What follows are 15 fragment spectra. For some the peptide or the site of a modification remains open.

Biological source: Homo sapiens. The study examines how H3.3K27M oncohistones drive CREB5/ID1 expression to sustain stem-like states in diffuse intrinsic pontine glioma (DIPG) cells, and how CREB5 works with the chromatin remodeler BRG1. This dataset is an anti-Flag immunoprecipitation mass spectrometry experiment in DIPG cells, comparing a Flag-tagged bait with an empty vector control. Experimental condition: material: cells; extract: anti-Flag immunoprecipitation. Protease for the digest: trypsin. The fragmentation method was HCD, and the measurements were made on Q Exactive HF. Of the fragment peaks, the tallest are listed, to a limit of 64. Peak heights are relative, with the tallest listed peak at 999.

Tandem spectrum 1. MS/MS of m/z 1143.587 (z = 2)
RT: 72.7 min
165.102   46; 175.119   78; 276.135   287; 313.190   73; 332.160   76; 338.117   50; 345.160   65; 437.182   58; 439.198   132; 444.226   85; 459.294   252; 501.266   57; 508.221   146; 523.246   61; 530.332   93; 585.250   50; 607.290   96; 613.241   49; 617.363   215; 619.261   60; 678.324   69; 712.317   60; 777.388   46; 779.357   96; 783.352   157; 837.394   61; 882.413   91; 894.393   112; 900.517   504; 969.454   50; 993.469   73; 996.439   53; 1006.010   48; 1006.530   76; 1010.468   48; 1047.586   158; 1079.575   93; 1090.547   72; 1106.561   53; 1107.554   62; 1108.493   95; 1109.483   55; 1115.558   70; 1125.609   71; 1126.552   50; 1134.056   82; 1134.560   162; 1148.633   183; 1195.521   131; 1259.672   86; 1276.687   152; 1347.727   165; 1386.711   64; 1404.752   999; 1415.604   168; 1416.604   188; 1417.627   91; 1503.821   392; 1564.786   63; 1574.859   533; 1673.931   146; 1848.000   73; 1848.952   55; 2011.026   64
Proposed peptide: FQYC[Propionamide]VAVGAQTFPSVSAPSKK - fairly high
Molecular formula: C104H160N26O30S
Identified fragments: b2 276.135 | PSK internal 313.190 | FPS internal 332.160 | YC[Propionamide] internal 338.117 | C[Propionamide]VA internal 345.160 | b3 439.198 | C[Propionamide]VAV internal 444.226 | y4 459.294 | YC[Propionamide]VA internal 508.221 | y5 530.332 | a4 585.250 | b4 613.241 | y6 617.363 | b5 712.317 | b6 783.352 | b7 882.413 | y9 900.517 | y10 1047.586 | y11 1148.633 | y12-NH3 1259.672 | y12 1276.687 | y13 1347.727 | y14 1404.752 | y15 1503.821 | y16 1574.859 | y17 1673.931 | y19 2011.026

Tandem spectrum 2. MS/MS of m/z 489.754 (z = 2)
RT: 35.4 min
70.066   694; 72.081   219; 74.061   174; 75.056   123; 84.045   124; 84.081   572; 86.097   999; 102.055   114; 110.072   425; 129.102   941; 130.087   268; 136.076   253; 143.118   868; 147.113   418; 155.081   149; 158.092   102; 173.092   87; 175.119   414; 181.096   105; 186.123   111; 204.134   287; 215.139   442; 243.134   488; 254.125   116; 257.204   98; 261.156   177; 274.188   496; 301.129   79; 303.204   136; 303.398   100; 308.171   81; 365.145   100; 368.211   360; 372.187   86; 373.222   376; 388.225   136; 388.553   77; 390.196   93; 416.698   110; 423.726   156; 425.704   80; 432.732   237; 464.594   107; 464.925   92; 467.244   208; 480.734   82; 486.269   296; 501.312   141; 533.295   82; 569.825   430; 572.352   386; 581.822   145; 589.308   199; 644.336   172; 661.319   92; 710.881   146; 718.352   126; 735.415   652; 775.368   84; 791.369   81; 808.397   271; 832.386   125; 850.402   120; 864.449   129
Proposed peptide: [Carbamidomethyl]-IFRDEGGK - fairly high
Molecular formula: C42H67N13O14
Identified fragments: E-H2O immonium 84.045 | K-NH3 immonium 84.081 | L/I immonium 86.097 | E immonium 102.055 | y1-H2O 129.102 | y1-NH3 130.087 | a1 143.118 | y1 147.113 | y2-H2O 186.123 | y2 204.134 | y3 261.156 | y4-H2O 372.187 | y4 390.196 | b7++ 416.698 | b4 589.308 | y6 661.319 | b5 718.352 | b6 775.368 | y7-NH3 791.369 | y7 808.397 | b7 832.386

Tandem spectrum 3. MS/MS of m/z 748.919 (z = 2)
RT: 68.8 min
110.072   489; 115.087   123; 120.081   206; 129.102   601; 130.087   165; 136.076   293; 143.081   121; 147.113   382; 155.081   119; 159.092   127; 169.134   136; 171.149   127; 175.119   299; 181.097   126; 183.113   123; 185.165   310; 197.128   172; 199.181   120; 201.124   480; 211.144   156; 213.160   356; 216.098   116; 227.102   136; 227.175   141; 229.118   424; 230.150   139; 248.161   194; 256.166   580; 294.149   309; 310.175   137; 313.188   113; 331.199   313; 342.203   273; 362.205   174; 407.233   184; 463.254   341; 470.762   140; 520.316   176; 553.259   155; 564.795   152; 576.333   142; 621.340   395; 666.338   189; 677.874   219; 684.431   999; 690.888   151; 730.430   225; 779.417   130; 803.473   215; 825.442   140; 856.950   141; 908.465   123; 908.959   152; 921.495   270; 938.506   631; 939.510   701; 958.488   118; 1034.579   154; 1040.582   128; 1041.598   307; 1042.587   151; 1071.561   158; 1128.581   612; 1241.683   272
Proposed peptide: AAILGMHNLITNTK - high
Molecular formula: C65H113N19O19S
Identified fragments: H immonium 110.072 | a2 115.087 | y1-H2O 129.102 | y1-NH3 130.087 | b2 143.081 | y1 147.113 | y2-H2O 230.150 | y2 248.161 | b3 256.166 | y3 362.205 | y4 463.254 | y8++ 470.762 | y10++ 564.795 | y5 576.333 | y11++ 621.340 | y12++ 677.874 | y7 803.473 | b9 921.495 | b10 1034.579 | y9 1071.561 | y10 1128.581 | y11 1241.683

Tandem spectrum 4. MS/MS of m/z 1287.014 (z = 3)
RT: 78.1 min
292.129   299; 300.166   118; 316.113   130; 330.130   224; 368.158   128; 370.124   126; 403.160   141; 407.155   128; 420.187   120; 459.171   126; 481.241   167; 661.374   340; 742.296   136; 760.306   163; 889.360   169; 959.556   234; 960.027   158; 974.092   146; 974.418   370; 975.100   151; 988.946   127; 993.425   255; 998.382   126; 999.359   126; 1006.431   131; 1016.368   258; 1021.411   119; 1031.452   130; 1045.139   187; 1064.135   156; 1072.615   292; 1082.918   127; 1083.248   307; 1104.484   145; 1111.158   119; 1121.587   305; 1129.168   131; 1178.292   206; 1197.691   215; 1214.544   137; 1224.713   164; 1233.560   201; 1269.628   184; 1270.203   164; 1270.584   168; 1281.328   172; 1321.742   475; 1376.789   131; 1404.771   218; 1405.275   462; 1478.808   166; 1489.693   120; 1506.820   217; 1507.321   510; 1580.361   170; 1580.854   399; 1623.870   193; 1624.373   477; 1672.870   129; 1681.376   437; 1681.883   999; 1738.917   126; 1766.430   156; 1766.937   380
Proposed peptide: GGNVGINSFGFGGSN[Deamidated]VHIILRPNTQPPPAPAPHATLPR - medium
Identified fragments: SFG internal 292.129 | b5-NH3 368.158 | b6-NH3 481.241 | y13++ 661.374 | y9 959.556 | y20++ 1072.615 | y21++ 1129.168 | y22++ 1197.691 | y12 1224.713 | b14-H2O 1233.560 | b25++ 1269.628 | prec-NH3+++ 1281.328 | y13 1321.742 | y26++ 1376.789 | y27++ 1405.275 | y28++ 1478.808 | y29++ 1507.321 | y30++ 1580.854 | y31++ 1624.373 | y32-NH3++ 1672.870 | y32++ 1681.376 | y32++ isotope 1681.883 | y34++ 1766.430 | y34++ isotope 1766.937

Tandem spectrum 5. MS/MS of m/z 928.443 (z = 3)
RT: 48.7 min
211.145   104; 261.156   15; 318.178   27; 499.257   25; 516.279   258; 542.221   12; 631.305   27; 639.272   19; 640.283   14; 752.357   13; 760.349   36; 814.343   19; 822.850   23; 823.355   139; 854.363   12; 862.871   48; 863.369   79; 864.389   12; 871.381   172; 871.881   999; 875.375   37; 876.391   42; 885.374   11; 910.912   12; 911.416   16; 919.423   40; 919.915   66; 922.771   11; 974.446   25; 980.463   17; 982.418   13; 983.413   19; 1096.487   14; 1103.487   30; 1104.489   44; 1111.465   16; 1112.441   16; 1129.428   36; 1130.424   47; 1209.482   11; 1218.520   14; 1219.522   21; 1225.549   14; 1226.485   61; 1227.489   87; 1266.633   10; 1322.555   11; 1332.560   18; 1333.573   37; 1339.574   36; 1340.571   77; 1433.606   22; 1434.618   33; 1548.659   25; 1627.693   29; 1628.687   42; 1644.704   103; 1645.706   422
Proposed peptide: unidentified

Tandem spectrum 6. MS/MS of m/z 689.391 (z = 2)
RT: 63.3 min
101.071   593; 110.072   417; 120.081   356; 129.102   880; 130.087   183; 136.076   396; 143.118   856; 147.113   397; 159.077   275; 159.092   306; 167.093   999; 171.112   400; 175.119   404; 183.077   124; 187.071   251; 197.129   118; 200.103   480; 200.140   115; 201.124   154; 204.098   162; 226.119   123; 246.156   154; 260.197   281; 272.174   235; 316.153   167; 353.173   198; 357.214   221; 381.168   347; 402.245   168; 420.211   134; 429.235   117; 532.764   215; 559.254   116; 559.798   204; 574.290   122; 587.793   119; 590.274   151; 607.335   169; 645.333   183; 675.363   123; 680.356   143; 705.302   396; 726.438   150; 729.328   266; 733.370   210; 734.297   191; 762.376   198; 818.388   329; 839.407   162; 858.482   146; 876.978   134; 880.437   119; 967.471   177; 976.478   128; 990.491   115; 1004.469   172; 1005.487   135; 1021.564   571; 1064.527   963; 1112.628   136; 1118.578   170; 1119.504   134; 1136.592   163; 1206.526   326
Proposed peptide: KLDPELH[Carbamidomethyl]LDIK - very low; alternatively KLDPE[Carbamidomethyl]LHLDIK - very low
The peaks do not settle the modification site.
Identified fragments for the leading candidate: H immonium 110.072 | y1-H2O 129.102 | y1-NH3 130.087 | y1 147.113 | y2 260.197 | b3 357.214 | b9++ 559.798 | b10-H2O++ 607.335 | y8 1021.564 | b9 1118.578 | y9 1136.592

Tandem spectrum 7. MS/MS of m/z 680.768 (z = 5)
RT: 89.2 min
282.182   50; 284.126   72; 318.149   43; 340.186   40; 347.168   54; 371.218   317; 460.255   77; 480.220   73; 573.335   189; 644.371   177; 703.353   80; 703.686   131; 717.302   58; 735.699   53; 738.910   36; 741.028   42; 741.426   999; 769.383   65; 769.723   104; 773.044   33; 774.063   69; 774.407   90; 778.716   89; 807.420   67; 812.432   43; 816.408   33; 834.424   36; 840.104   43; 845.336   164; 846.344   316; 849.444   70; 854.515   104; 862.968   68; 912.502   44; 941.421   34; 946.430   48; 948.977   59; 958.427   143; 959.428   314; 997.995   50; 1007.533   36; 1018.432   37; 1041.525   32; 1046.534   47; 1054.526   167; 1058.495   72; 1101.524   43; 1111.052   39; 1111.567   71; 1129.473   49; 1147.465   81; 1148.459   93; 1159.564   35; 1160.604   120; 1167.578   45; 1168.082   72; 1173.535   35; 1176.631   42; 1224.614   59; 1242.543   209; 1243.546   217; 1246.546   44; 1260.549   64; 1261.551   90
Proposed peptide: [Carbamidomethyl]-VLLSLEHGLWAPNLHFHSPNPEIPALLDGR - very low; alternatively VLLSLEH[Carbamidomethyl]GLWAPNLHFHSPNPEIPALLDGR - very low; alternatively VLLSLEHGLWAPNLHFH[Carbamidomethyl]SPNPEIPALLDGR - very low; alternatively VLLSLEHGLWAPNLH[Carbamidomethyl]FHSPNPEIPALLDGR - very low
The peaks do not settle the modification site.
Identified fragments for the leading candidate: IPA internal 282.182 | PEI internal 340.186 | y3 347.168 | y7++ 371.218 | y4 460.255 | y5 573.335 | y6 644.371 | y7 741.426 | b20+++ 774.063 | b22+++ 849.444 | y8 854.515 | b18-NH3++ 1046.534 | b20++ 1160.604 | y11-H2O 1176.631

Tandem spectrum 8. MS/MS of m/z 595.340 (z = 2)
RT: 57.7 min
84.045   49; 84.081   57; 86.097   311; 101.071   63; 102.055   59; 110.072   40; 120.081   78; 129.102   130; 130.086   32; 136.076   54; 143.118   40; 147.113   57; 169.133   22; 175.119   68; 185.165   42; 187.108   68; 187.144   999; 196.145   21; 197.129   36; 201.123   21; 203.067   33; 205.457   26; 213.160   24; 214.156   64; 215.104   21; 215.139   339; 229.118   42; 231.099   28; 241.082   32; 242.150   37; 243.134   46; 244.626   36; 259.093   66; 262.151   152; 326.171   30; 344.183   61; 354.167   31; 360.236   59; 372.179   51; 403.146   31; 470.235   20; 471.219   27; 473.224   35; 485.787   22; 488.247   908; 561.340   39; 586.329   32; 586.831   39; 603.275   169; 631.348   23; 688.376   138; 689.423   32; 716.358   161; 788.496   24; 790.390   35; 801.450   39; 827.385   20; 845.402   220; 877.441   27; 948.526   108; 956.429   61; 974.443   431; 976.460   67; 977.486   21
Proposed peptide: QIFLGGVDK[Carbamidomethyl]R - medium
Identified fragments: Q-NH3 immonium 84.045 | L/I immonium 86.097 | a1 101.071 | F immonium 120.081 | y1 175.119 | a2 214.156 | b2 242.150 | y2 360.236 | prec-H2O++ 586.329 | prec-NH3++ 586.831 | y5 631.348 | y6 688.376 | y7 801.450 | y8 948.526

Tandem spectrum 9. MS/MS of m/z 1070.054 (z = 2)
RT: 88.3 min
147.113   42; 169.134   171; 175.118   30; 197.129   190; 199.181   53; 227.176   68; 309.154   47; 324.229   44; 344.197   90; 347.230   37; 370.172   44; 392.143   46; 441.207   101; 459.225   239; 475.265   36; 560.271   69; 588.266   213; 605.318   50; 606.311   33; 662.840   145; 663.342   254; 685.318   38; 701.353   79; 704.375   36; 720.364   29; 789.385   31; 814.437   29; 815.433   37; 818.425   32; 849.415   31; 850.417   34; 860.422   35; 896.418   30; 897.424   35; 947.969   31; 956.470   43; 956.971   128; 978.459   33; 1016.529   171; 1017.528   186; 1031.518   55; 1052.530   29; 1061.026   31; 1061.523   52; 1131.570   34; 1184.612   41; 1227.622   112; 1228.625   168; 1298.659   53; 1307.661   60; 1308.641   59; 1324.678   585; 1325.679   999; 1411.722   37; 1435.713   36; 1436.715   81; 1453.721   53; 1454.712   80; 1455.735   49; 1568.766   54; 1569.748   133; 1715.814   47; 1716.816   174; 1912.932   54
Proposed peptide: ILPVFDEPPN[Deamidated]PTNVEESLK - fairly high; alternatively ILPVFDEPPNPTN[Deamidated]VEESLK - very low
The peaks do not settle the modification site.
Molecular formula: C97H151N21O33
Identified fragments for the leading candidate: y1 147.113 | PV-CO internal 169.134 | PV internal 197.129 | a2 199.181 | b2 227.176 | b3 324.229 | PVF internal 344.197 | y3 347.230 | PVFD internal 459.225 | y5 605.318 | y12++ 663.342 | y6 704.375 | b7 814.437 | y7 818.425 | y17-H2O++ 947.969 | y17++ 956.971 | y9 1016.529 | y9 isotope 1017.528 | prec-H2O++ 1061.026 | prec-NH3++ 1061.523 | y10 1131.570 | y11 1228.625 | y12-H2O 1307.661 | y12-NH3 1308.641 | y12 1325.679 | b13 1435.713 | y13-H2O 1436.715 | y13 1454.712 | y14 1569.748 | y15 1716.816 | y17 1912.932

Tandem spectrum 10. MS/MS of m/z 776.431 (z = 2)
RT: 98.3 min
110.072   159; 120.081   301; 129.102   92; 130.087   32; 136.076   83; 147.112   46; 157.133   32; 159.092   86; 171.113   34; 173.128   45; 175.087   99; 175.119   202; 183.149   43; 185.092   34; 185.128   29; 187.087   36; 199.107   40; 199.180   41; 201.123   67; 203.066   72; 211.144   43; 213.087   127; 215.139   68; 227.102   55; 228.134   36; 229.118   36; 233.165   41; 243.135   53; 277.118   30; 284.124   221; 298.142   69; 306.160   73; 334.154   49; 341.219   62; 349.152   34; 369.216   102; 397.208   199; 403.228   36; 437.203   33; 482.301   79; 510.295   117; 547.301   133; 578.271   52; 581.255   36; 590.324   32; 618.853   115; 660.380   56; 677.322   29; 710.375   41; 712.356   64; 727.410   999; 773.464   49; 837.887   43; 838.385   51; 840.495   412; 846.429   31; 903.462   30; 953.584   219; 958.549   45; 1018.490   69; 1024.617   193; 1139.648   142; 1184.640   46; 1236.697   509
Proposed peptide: N[Deamidated]SLPDALLPNLLDR - fairly high
Molecular formula: C68H114N18O23
Identified fragments: AL-CO internal 157.133 | SL-CO internal 173.128 | y1 175.119 | LP-CO internal 183.149 | PD-CO internal 185.092 | AL internal 185.128 | SL internal 201.123 | b2 203.066 | LP internal 211.144 | PD internal 213.087 | NL internal 228.134 | LD internal 229.118 | PDA internal 284.124 | b3-H2O 298.142 | NLL internal 341.219 | LPDA internal 397.208 | y3 403.228 | PDALL internal 510.295 | b6-H2O 581.255 | y11++ 618.853 | b7 712.356 | y6 727.410 | y7 840.495 | y8 953.584 | y9 1024.617 | y10 1139.648 | y11 1236.697

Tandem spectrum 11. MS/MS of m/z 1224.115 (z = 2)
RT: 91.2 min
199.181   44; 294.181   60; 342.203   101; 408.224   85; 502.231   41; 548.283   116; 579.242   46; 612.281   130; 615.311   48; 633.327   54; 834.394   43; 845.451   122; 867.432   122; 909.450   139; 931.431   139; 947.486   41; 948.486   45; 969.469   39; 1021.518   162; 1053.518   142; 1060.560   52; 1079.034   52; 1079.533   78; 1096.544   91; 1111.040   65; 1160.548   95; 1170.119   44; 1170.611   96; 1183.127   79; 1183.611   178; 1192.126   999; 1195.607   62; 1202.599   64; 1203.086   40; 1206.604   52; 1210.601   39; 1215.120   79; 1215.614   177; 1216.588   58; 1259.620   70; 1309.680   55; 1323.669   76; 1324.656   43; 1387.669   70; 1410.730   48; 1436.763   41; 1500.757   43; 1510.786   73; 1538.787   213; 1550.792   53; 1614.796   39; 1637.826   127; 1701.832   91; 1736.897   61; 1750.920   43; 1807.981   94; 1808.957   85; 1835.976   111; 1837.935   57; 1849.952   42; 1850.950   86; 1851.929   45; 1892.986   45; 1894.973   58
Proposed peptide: unassigned

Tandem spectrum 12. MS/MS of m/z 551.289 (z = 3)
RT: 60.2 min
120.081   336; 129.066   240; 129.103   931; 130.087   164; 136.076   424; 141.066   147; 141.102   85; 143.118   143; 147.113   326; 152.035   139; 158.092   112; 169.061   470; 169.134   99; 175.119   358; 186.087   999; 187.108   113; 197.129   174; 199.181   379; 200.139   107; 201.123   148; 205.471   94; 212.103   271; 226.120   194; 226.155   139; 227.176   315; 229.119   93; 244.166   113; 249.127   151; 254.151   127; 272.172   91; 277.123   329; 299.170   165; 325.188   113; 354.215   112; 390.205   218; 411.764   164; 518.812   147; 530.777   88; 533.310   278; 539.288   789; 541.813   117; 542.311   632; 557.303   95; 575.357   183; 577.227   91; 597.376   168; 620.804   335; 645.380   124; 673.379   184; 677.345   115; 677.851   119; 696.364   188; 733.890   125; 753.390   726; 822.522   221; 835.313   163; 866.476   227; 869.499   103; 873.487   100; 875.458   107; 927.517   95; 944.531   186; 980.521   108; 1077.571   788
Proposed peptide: GQILM[Dioxidation]PNIGYGSNKK - fairly high
Molecular formula: C71H118N20O23S
Identified fragments: y1-H2O 129.103 | y1-NH3 130.087 | Y immonium 136.076 | y1 147.113 | a2 158.092 | b2-NH3 169.061 | b2 186.087 | IL-CO internal 199.181 | PN internal 212.103 | IL internal 227.176 | LM[Dioxidation]-CO internal 249.127 | LM[Dioxidation] internal 277.123 | b3 299.170 | PNI internal 325.188 | ILM[Dioxidation] internal 390.205 | y10-NH3++ 530.777 | y5 533.310 | y10++ 539.288 | y11++ 620.804 | y12++ 677.345 | y12++ isotope 677.851 | y6 696.364 | y13++ 733.890 | y7 753.390 | y8 866.476 | y9 980.521 | y10 1077.571

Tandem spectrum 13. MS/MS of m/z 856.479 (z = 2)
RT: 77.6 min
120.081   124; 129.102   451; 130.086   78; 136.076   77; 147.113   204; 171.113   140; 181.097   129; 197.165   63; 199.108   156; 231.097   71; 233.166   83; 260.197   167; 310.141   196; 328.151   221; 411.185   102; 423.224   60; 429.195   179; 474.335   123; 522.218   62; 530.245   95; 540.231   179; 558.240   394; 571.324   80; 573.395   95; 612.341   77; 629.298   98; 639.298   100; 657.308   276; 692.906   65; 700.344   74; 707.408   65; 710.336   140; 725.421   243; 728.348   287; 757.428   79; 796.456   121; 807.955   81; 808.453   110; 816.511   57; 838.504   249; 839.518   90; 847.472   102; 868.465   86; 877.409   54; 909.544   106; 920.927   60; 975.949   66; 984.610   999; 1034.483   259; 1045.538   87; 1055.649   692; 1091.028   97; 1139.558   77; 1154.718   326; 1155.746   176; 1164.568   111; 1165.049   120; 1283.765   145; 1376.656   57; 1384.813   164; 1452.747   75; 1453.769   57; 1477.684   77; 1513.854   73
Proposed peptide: PTETEVAPAKDVTLLK - high
Molecular formula: C76H130N18O26
Identified fragments: y1-H2O 129.102 | y1-NH3 130.086 | y1 147.113 | a2 171.113 | b2-H2O 181.097 | b2 199.108 | TE internal 231.097 | y2 260.197 | b3-H2O 310.141 | b3 328.151 | b4-H2O 411.185 | b4 429.195 | y4 474.335 | a5 530.245 | b5-H2O 540.231 | b5 558.240 | y5 573.395 | PAKDVT internal 612.341 | b6-H2O 639.298 | b6 657.308 | y13++ 692.906 | b7-H2O 710.336 | b7 728.348 | y14++ 757.428 | y15++ 807.955 | y15++ isotope 808.453 | y7 816.511 | prec-H2O++ 847.472 | y9 984.610 | y10 1055.649 | b11 1139.558 | y11 1154.718 | y12 1283.765 | y13 1384.813 | b14 1452.747 | y14 1513.854

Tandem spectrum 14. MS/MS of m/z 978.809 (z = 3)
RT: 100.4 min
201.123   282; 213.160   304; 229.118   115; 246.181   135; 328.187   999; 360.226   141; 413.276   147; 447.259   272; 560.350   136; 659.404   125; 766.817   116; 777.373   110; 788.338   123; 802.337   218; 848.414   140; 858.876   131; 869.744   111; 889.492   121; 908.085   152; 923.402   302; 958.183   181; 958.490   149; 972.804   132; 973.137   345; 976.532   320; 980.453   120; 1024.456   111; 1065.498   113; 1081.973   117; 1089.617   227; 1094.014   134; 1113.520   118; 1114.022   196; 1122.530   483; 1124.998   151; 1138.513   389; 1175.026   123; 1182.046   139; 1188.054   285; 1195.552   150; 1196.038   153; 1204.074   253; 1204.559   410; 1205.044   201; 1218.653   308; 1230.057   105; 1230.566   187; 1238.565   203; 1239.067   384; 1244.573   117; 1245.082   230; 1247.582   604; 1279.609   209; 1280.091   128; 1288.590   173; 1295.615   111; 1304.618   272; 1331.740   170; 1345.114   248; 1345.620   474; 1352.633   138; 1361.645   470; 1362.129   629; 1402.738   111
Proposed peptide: LVDISYGGENGFNQAIELSTEVLSNVK plus a calcium ion in place of two protons (+37.947 Da), site not determined - fairly high
Identified fragments: IS internal 201.123 | b2 213.160 | DI internal 229.118 | y2 246.181 | b3 328.187 | y3 360.226 | y4 447.259 | y5 560.350 | y6 659.404 | y24+++ 869.744 | y8 889.492 | y25+++ 908.085 | prec-H2O+++ 972.804 | prec-NH3+++ 973.137 | y9 976.532 | y19++ 1065.498 | y10 1089.617 | y20++ 1094.014 | y21-H2O++ 1113.520 | y21-NH3++ 1114.022 | y21++ 1122.530 | y22-NH3++ 1195.552 | y22++ 1204.074 | y11 1218.653 | y23-H2O++ 1238.565 | y23-NH3++ 1239.067 | y23++ 1247.582 | y24-NH3++ 1295.615 | y12 1331.740 | y25-H2O++ 1352.633 | y25++ 1361.645

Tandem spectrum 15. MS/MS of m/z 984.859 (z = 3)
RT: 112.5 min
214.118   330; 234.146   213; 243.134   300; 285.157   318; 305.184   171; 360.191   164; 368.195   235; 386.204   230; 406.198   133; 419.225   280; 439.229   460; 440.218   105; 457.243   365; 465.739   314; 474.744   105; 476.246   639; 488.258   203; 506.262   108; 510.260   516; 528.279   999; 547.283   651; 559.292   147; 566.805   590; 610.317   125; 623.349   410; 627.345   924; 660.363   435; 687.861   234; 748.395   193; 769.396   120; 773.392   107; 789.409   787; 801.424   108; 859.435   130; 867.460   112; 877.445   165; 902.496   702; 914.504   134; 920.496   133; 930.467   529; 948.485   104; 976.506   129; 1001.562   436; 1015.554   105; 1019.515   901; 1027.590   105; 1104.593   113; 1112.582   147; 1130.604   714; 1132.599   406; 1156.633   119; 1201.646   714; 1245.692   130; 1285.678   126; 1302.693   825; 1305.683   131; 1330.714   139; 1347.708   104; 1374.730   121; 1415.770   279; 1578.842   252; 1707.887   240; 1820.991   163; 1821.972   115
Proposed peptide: no confident match